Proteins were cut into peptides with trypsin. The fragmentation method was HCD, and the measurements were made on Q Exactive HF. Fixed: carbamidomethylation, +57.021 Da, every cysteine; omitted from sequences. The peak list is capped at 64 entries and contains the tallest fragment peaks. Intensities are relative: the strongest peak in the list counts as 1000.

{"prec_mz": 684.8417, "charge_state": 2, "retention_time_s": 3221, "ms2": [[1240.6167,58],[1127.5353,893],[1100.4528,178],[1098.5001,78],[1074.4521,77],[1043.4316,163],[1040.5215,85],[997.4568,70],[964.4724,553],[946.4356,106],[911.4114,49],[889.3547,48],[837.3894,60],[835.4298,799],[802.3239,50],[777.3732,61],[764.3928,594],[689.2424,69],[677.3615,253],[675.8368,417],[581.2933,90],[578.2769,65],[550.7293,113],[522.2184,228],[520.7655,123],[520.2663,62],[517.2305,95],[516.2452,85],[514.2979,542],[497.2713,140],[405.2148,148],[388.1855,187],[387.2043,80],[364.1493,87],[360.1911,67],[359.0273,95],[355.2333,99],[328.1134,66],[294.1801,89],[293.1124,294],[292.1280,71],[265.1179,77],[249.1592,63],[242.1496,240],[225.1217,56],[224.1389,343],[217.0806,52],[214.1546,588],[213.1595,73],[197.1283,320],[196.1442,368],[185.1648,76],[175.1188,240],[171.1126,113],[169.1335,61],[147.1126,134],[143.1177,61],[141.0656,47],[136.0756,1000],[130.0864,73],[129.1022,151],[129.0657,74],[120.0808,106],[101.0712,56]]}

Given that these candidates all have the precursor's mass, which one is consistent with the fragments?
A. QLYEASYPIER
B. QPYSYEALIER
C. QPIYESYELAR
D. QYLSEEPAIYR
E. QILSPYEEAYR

A, peptide QLYEASYPIER. Matching the b and y ions to the spectrum gives 10 for A, 2 for B, 2 for C, 5 for D and 5 for E.

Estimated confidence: confident
Peak assignments:
y1 175.12
y4 514.30
y5 677.36
y6 764.39
y7 835.43
y8 964.47
y9 1127.54
y10 1240.62
b2 242.15
b3 405.21
y4-NH3 497.27
b2-H2O 224.14
b2-NH3 225.12
b3-H2O 387.20
b3-NH3 388.19
b4-H2O 516.25
b4-NH3 517.23
a1 101.07
a2 214.15
precursor-H2O 2+ 675.84
internal-YE-CO 265.12
internal-YE 293.11
internal-YEA 364.15
Imm-Y 136.08